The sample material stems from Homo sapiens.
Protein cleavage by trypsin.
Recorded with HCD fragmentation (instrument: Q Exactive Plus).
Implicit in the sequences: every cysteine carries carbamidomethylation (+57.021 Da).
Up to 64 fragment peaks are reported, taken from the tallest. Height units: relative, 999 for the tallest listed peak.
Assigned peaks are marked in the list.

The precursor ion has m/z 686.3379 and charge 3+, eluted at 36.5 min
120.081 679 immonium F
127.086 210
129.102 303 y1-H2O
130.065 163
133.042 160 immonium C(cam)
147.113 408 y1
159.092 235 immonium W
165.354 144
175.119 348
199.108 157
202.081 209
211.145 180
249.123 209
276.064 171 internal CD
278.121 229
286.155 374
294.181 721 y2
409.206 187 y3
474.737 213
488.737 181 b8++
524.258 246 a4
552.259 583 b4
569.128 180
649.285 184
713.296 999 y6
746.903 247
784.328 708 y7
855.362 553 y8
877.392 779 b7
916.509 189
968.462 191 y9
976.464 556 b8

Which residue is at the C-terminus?
K, that is, lysine.

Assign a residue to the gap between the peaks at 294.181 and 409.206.
Observed 115.025, residue mass 115.027, matched to aspartate (D).

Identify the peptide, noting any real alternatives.
LDWHPNNVLLAAGSCDFK, probability 0.99

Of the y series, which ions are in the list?
y1, y2, y3, y6, y7, y8 and y9.

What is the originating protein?
Actin-related protein 2/3 complex subunit 1A (ARPC1A, Q92747), residues 148 to 165; number of other genes with the same peptide: 1.

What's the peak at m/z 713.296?
Identity of m/z 713.296: y6 - the last 6 residues (GSCDFK), charge 1+.